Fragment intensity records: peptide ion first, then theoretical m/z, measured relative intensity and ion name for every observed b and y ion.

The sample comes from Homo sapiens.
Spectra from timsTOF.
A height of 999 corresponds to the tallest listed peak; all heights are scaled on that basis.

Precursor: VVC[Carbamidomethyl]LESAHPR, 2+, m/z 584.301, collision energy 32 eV
272.172	252	y2
359.175	476	b3
409.231	214	y3
480.268	409	y4
567.300	999	y5
601.301	124	b5
688.333	188	b6
696.342	393	y6
809.426	440	y7
969.457	648	y8
993.482	179	b9
1068.526	287	y9

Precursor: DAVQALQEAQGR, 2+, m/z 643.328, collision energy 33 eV
232.140	473	y2
414.198	189	b4
431.236	201	y4
485.235	370	b5
560.279	415	y5
598.320	259	b6
688.337	806	y6
726.378	181	b7
801.421	999	y7
855.421	325	b8
872.458	547	y8
1000.517	428	y9
1099.585	267	y10

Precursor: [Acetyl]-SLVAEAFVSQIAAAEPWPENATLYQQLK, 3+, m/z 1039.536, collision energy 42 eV
342.202	999	b3
413.239	307	b4
516.314	627	y4
542.282	588	b5
613.319	888	b6
652.846	411	y11^2
679.377	366	y5
760.388	379	b7
792.461	536	y6
794.412	993	y13^2
858.933	712	y14^2
859.456	542	b8
893.509	385	y7
946.488	679	b9
1078.589	242	y9
1129.576	300	y20^2
1187.631	196	b11
1258.668	170	b12
1304.684	327	y11
1388.203	379	y25^2
1587.817	600	y13

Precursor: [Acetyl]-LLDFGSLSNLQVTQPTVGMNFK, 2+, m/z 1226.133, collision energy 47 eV
384.213	486	b3
408.224	999	y3
596.286	441	y5
675.335	296	b6
695.354	385	y6
788.419	435	b7
796.402	430	y7
875.451	257	b8
893.455	312	y8
989.494	407	b9
1021.514	514	y9
1102.578	737	b10
1122.561	184	y10
1221.630	212	y11
1230.636	223	b11
1329.705	458	b12
1349.688	441	y12
1430.753	391	b13
1462.772	206	y13
1576.815	285	y14

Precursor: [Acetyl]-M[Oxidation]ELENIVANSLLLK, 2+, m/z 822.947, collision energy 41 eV
319.096	999	b2
373.281	634	y3
432.180	389	b3
561.222	428	b4
573.397	278	y5
687.440	491	y6
758.477	602	y7
788.349	919	b6
857.545	516	y8
887.418	380	b7
970.630	270	y9
1084.672	468	y10
1213.715	959	y11
1326.799	246	y12

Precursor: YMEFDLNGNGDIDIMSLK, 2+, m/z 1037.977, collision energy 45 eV
347.229	862	y3
478.269	842	y4
591.353	421	y5
686.249	696	b5
799.333	529	b6
819.464	999	y7
934.491	362	y8
970.398	294	b8
1162.577	568	y11
1276.620	607	y12

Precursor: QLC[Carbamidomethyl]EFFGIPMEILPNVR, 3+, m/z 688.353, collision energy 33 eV
402.181	331	b3
485.283	765	y4
486.271	661	y8^2
531.223	661	b4
534.797	434	y9^2
598.367	689	y5
678.292	220	b5
711.451	296	y6
825.360	606	b6
840.494	703	y7
882.381	999	b7
971.534	413	y8
995.466	200	b8
1068.587	172	y9
1352.601	703	b11

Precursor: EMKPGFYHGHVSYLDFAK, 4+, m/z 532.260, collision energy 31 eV
261.090	144	b2
365.218	494	y3
378.700	294	y6^2
389.185	405	b3
480.245	361	y4
495.729	197	b8^2
568.790	476	y10^2
592.769	311	b10^2
593.329	999	y5
637.320	332	y11^2
690.328	103	b6
718.852	382	y12^2
756.393	256	y6
792.386	220	y13^2
843.425	182	y7
933.470	118	y16^2
942.493	356	y8
990.450	282	b8
1047.472	71	b9
1136.573	85	y10

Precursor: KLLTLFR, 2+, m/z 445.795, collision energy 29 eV
242.186	247	b2
322.187	289	y2
435.271	524	y3
536.319	239	y4
649.403	999	y5
762.487	676	y6

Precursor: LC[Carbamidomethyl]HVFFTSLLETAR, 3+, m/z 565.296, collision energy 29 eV
246.156	906	y2
329.163	426	b5^2
347.204	333	y3
411.181	583	b3
476.246	805	y4
496.737	999	b8^2
510.249	453	b4
589.330	694	y5
657.318	472	b5
702.414	537	y6
789.446	860	y7
890.494	814	y8
905.434	731	b7
992.466	435	b8
1105.550	351	b9

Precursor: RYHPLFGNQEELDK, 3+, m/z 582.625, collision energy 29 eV
229.119	757	b3^2
277.645	608	b4^2
320.172	297	b2
334.187	519	b5^2
375.224	999	y3
407.722	633	b6^2
436.232	188	b7^2
457.231	282	b3
466.720	880	y8^2
493.254	653	b8^2
504.266	564	y4
540.254	816	y9^2
596.796	786	y10^2
621.804	653	b10^2
633.309	994	y5
645.322	653	y11^2
667.367	594	b5
686.326	900	b11^2
713.852	435	y12^2
742.868	747	b12^2
761.368	321	y6
800.381	554	b13^2
814.436	480	b6
871.457	292	b7
875.411	153	y7
932.432	851	y8
985.500	396	b8
1079.500	791	y9
1113.559	242	b9
1192.584	297	y10
1289.637	188	y11